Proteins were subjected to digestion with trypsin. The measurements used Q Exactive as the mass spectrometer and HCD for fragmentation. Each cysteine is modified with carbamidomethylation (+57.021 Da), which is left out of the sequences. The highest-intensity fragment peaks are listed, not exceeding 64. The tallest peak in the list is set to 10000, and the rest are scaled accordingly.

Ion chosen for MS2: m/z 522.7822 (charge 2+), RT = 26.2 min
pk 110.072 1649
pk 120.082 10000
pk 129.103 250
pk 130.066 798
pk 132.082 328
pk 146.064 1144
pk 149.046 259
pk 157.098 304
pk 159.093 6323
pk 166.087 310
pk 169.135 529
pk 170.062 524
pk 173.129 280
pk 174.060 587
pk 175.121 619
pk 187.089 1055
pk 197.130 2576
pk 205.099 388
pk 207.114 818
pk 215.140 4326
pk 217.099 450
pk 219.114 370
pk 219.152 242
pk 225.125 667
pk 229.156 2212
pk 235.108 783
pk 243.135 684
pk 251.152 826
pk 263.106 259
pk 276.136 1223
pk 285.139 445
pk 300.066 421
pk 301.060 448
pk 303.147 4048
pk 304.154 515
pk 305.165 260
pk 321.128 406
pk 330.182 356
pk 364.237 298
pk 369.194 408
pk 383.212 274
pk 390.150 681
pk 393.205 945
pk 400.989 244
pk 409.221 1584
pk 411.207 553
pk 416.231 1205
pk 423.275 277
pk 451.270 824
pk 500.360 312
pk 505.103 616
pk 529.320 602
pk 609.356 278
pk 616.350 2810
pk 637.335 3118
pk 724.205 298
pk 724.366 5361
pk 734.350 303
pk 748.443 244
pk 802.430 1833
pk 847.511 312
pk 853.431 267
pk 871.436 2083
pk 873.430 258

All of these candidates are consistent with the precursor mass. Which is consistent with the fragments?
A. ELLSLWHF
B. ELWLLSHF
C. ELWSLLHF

Choose C, ELWSLLHF. Number of matched b and y ions: 4 for A, 5 for B and 7 for C.

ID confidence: high
Explained peaks:
y1 +F 166.087
y2 +H 303.147
y3 +L 416.231
y4 +L 529.320
y5 +S 616.350
y6 +W 802.430
b2 +EL 243.135
y2-H2O 285.139
b2-H2O 225.125
b3-H2O 411.207
a2 215.140
int. LH 251.152
int. LLH 364.237
int. SLLH 451.270
imm. H 110.072
imm. F 120.082
imm. W 159.093